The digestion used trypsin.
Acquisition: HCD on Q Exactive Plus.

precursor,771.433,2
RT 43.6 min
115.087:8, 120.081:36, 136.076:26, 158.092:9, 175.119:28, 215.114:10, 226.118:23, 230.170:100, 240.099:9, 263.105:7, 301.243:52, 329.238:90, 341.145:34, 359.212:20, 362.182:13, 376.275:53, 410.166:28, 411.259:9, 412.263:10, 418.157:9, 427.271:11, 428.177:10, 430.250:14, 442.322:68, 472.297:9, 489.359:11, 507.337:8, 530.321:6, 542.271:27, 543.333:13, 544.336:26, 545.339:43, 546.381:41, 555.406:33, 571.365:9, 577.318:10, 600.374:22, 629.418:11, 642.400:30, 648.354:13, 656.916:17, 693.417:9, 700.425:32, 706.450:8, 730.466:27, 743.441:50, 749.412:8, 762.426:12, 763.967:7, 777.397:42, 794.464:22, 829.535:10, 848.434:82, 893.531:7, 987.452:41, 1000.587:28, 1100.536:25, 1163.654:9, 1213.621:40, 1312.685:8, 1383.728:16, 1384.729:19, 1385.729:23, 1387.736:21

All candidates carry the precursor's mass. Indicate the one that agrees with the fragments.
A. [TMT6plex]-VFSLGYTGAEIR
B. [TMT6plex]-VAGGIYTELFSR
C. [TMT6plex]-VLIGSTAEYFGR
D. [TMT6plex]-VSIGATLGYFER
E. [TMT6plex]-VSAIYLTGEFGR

(C)
Matched b and y ions by option: 3 for A, 3 for B, 10 for C, 3 for D and 4 for E.

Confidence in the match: very high
Peak annotations: Imm-F = 120.081, Imm-Y = 136.076, y1-NH3 = 158.092, y1 = 175.119, y2-NH3 = 215.114, whole tag = 230.170, a1 = 301.243, b1 = 329.238, y3-NH3 = 362.182, b2 = 442.322, y4 = 542.271, b3 = 555.406, precursor-H2O++ = 762.426, y9 = 987.452, b8 = 1000.587, y10 = 1100.536, b9 = 1163.654, y11 = 1213.621